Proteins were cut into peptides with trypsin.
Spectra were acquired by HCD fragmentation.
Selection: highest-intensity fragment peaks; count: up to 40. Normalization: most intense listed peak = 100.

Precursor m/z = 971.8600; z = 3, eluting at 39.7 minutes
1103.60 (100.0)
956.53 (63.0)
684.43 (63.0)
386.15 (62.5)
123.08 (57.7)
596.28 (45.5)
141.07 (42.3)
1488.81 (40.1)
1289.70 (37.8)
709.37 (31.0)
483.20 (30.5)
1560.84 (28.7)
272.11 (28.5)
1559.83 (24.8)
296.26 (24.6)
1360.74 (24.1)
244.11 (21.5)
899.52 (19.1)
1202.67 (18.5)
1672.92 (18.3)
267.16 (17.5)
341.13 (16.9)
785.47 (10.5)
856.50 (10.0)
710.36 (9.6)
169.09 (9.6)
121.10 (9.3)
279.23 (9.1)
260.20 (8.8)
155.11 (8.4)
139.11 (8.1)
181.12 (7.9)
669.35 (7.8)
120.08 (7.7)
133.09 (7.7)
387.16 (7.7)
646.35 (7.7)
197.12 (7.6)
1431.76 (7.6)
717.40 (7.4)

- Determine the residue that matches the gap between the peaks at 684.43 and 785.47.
  Gap 101.04: threonine (T), residue mass 101.05.

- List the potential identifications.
  (carb)-PMNPLITGVFGAIAGAASVFGNTPLDVIK - secure

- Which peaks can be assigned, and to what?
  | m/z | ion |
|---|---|
| 120.08 | Imm-F |
| 141.07 | b1 |
| 244.11 | a2 |
| 260.20 | y2 |
| 272.11 | b2 |
| 386.15 | b3 |
| 483.20 | b4 |
| 596.28 | b5 |
| 684.43 | y6 |
| 709.37 | b6 |
| 785.47 | y7 |
| 899.52 | y8 |
| 956.53 | y9 |
| 1103.60 | y10 |
| 1202.67 | y11 |
| 1289.70 | y12 |
| 1360.74 | y13 |
| 1488.81 | y15 |
| 1559.83 | y16 |
| 1560.84 | y16 isotope |
| 1672.92 | y17 |

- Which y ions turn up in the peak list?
  y2, y6, y7, y8, y9, y10, y11, y12, y13, y15, y16 and y17.

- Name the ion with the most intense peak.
  The identity of the m/z 1103.60 peak is y10: the last 10 residues (FGNTPLDVIK), charge 1+.

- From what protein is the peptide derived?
  Tricarboxylate transport protein, mitochondrial (SLC25A1, P53007), residues 217 to 245.